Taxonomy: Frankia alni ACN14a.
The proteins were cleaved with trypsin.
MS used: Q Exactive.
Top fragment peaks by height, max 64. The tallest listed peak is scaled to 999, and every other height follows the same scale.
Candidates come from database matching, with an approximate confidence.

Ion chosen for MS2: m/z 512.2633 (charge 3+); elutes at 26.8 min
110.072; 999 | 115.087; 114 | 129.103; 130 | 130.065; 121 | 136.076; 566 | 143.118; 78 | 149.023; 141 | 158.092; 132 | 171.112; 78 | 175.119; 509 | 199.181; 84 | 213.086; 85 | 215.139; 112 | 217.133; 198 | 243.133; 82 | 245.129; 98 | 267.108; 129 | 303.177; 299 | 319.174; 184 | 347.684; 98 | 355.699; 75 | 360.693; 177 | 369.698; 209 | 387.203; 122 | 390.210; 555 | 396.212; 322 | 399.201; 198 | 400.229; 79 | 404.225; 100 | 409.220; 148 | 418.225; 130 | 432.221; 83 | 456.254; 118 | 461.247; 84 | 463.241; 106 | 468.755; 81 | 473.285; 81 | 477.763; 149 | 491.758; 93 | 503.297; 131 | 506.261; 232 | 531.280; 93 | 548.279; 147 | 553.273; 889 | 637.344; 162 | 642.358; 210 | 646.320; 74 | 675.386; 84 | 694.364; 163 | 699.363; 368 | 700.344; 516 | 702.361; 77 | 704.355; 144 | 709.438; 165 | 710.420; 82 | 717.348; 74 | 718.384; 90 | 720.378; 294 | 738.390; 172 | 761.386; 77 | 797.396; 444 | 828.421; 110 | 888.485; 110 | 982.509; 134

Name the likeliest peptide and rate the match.
* HTRLETPFYSGAR (very high, 99%)

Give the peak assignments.
y_1 = 175.119; y_3 = 303.177; y_4 = 390.210; y_5 = 553.273; y_6 = 700.344; y_7 = 797.396; y_7++ = 399.201; y_12++ = 699.363; b_5 = 637.344; b_5++ = 319.174; b_6 = 738.390; b_6++ = 369.698; b_7++ = 418.225; b_8 = 982.509; b_8++ = 491.758; y_1-NH3 = 158.092; b_6-H2O = 720.378; b_6-H2O++ = 360.693; b_7-H2O++ = 409.220; precursor-H2O+++ = 506.261; int. LE-CO = 215.139; int. PF-CO = 217.133; int. LE = 243.133; int. PF = 245.129; H immonium = 110.072; Y immonium = 136.076